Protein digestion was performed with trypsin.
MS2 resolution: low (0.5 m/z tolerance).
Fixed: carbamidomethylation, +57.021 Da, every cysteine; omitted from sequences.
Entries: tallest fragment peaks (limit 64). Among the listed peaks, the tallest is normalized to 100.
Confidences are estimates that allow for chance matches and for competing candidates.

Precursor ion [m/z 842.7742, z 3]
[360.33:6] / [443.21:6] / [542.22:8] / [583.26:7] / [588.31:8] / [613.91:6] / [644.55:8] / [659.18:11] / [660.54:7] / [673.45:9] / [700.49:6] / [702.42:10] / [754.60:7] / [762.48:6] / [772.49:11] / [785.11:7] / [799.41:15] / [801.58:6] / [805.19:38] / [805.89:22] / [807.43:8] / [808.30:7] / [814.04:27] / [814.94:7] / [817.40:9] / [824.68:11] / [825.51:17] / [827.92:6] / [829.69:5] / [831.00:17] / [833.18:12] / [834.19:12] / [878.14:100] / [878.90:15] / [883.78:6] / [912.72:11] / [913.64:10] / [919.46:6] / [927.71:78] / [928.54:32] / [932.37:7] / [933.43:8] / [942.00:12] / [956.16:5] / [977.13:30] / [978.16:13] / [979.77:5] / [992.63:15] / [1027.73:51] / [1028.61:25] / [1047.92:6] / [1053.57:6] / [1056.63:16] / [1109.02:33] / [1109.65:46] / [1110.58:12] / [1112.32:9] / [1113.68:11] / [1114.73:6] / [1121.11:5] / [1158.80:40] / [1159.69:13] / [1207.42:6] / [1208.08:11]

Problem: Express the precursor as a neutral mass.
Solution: Neutral mass: 2525.301 Da; formula: (m/z − 1.00728) × 3.

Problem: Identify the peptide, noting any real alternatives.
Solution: IPVYTVVGAPIEVQKDDNPSQEK
How sure: 0.99

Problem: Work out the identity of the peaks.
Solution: 588.31 y5 | 644.55 y11(2+) | 673.45 b6 | 702.42 y6 | 754.60 b7-H2O | 772.49 b7 | 805.19 y22(3+) or y14-H2O(2+) | 814.04 y14(2+) | 817.40 y7 | 878.14 y16(2+) | 927.71 y17(2+) | 932.37 y8 | 977.13 y18(2+) | 1027.73 y19(2+) | 1109.02 y20(2+) | 1158.80 y21(2+) | 1207.42 y22(2+)

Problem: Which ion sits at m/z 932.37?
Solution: The peak at m/z 932.37 is assigned to y8, which represents the last 8 residues (DDNPSQEK), charge 1+.

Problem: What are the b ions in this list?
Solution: b6 and b7.

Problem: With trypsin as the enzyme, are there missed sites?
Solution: The count is 1, after K15.